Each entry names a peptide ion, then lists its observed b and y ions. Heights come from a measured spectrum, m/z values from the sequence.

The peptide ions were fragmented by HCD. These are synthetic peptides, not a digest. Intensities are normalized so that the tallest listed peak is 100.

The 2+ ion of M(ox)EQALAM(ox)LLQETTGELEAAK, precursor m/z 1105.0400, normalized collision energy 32
476.18|100 b4,
405.14|87 b3,
1176.57|62 y11,
277.09|55 b2,
531.31|54 y5,
1289.66|54 y12,
919.47|51 y9,
1048.52|50 y10,
1620.81|41 y15,
289.19|36 y3,
589.27|36 b5,
818.43|34 y8,
717.38|32 y7,
418.23|30 y4,
147.11|26 y1,
1402.74|26 y13,
807.34|22 b7,
660.30|20 b6,
218.15|18 y2,
1549.78|18 y14,
1033.51|14 b9

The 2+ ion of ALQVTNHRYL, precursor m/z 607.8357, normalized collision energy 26
185.13|100 b2,
803.42|93 y6,
515.78|73 y8^2+,
902.48|73 y7,
313.19|60 b3,
572.32|33 y9^2+,
1030.54|33 y8,
702.37|27 y5,
460.76|20 b8^2+,
542.29|20 b9^2+,
412.26|13 b4,
451.27|13 y3,
451.75|13 y7^2+,
588.33|13 y4

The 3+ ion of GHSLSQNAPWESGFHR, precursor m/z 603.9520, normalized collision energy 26
508.24|100 y8^2+,
1015.47|96 y8,
604.28|58 b11^2+,
795.37|54 b8,
603.30|38 y5,
732.34|38 y6,
724.34|32 b7,
918.42|30 y7,
362.67|28 b7^2+,
808.38|25 y14^2+,
195.09|22 b2,
398.19|22 b8^2+,
610.29|16 b6,
516.27|13 y4,
543.76|9 y9^2+,
282.12|8 b3,
446.72|8 b9^2+,
175.12|7 y1,
708.33|7 y12^2+,
302.15|6 y5^2+,
482.24|6 b5,
312.18|5 y2,
764.87|5 y13^2+,
395.20|4 b4,
459.25|4 y3,
366.67|3 y6^2+,
459.71|3 y7^2+,
539.76|3 b10^2+,
1086.51|3 y9,
305.65|1 b6^2+,
664.81|1 y11^2+,
1078.51|1 b10

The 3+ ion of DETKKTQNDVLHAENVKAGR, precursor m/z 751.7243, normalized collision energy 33
844.46|100 y8,
491.26|86 y9^2+,
826.43|68 y15^2+,
981.52|67 y9,
890.48|57 y16^2+,
773.43|54 y7,
245.08|33 b2,
644.38|28 y6,
530.75|22 b9^2+,
705.35|21 b12^2+,
1094.61|21 y10,
547.81|19 y10^2+,
431.27|18 y4,
597.34|18 y11^2+,
175.12|16 y1,
954.52|15 y17^2+,
740.87|14 b13^2+,
602.31|13 b5,
303.18|12 y3,
711.88|11 y13^2+,
775.91|11 y14^2+,
346.12|10 b3,
530.34|10 y5,
422.74|9 y8^2+,
1272.64|9 b11,
232.14|8 y2,
862.42|7 b15^2+,
1060.49|7 b9,
654.85|6 y12^2+,
1193.67|6 y11,
580.28|5 b10^2+,
703.36|5 b6,
1005.05|5 y18^2+,
805.39|4 b14^2+,
831.42|4 b7,
911.95|4 b16^2+,
1159.56|4 b10,
473.24|3 b8^2+,
322.70|2 y6^2+,
474.22|2 b4,
1011.52|2 b18^2+

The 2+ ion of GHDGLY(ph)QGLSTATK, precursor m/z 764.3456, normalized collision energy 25
195.09|100 b2,
1333.60|63 y12,
310.11|60 b3,
1218.58|51 y11,
480.22|35 b5,
1048.47|34 y9,
507.28|33 y5,
735.83|25 y13^2+,
248.16|24 y2,
677.38|23 y7,
1021.41|22 b9,
723.25|21 b6,
805.44|19 y8,
851.31|16 b7,
319.20|15 y3,
367.14|14 b4,
420.25|13 y4,
147.11|12 y1,
1161.56|9 y10,
1280.53|9 b12,
691.29|6 b13^2+,
908.33|6 b8,
1108.45|6 b10,
620.36|5 y6,
1381.58|5 b13,
667.31|4 y12^2+,
511.21|2 b9^2+,
640.77|2 b12^2+,
1209.49|2 b11,
454.67|1 b8^2+